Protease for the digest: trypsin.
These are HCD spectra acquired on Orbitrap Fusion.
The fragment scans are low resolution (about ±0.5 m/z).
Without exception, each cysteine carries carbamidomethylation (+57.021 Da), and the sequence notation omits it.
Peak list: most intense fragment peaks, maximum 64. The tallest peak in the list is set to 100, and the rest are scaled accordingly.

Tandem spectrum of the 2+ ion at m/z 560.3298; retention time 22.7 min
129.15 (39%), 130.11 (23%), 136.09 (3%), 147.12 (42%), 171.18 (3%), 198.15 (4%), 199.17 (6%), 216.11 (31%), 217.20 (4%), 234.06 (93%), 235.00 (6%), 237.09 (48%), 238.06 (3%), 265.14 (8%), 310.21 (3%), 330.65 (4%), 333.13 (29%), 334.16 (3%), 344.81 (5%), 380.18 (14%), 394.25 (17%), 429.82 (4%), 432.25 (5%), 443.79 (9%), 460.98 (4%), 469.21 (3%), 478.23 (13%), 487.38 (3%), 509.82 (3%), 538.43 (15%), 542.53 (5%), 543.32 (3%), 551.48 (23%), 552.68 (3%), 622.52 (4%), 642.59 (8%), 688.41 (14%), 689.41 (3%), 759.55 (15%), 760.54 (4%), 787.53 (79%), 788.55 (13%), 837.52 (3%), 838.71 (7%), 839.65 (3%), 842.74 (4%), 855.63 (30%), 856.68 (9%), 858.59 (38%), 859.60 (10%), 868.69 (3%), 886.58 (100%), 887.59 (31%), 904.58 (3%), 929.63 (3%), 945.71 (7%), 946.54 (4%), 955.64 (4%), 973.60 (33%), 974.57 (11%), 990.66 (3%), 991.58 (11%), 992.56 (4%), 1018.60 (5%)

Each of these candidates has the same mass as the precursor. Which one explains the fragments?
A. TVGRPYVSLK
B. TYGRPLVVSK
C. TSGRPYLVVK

B, i.e. TYGRPLVVSK.

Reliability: secure
Assignments:
129.15: y1-H2O
136.09: imm. Y
147.12: y1
234.06: y2
237.09: a2
265.14: b2
333.13: y3
394.25: b7(2+)
432.25: y4
443.79: b8(2+)
478.23: b4
509.82: y9(2+)
551.48: precursor-H2O(2+)
642.59: y6
688.41: b6
689.41: b6 M+1
787.53: b7
788.55: b7 M+1
837.52: y8-H2O
855.63: y8
856.68: y8 M+1
886.58: b8
887.59: b8 M+1
955.64: b9-H2O
973.60: b9
974.57: b9 M+1
1018.60: y9